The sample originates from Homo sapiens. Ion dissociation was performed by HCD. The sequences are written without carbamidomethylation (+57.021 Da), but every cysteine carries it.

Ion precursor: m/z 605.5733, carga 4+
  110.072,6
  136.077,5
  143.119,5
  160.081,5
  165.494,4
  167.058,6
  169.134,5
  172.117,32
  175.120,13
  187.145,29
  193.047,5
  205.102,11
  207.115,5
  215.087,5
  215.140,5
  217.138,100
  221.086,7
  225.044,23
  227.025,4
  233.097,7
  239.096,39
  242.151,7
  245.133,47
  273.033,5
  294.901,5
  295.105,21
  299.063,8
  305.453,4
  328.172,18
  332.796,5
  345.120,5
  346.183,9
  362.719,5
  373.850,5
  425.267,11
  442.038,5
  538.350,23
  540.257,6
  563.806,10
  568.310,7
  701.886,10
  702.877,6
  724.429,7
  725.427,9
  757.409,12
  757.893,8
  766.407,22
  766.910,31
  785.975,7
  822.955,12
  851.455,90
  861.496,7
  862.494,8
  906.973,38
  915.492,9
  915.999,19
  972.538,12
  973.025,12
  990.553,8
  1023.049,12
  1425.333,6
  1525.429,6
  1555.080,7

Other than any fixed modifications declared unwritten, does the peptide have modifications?
None to report.

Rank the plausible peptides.
MLMTLQGLEYLHQHWILHR (prob. 0.98)

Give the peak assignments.
217.138  a2
851.455  y13²⁺
245.133  b2
906.973  y14-NH3²⁺
766.910  y11²⁺ isotope
187.145  internal TL-CO
538.350  y4
766.407  y11²⁺
915.999  y14²⁺ isotope
328.172  internal LMT-H2O
175.120  y1
757.409  y11-H2O²⁺
972.538  y7-NH3
822.955  y12²⁺
205.102  internal MT-CO
425.267  y3
563.806  y8²⁺
701.886  y10²⁺
915.492  y14²⁺
346.183  internal LMT
757.893  y11-NH3²⁺
233.097  internal MT
242.151  y5³⁺
724.429  y5
861.496  y6
110.072  immonium H
362.719  y5²⁺
136.077  immonium Y
215.140  internal TL
215.087  internal MT-H2O

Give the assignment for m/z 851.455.
At m/z 851.455 the ion is y13²⁺, which denotes the last 13 residues (GLEYLHQHWILHR), charge 2+.

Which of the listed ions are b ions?
b2.

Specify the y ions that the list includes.
y1, y3, y4, y5, y6, y8, y10, y11, y12, y13 and y14.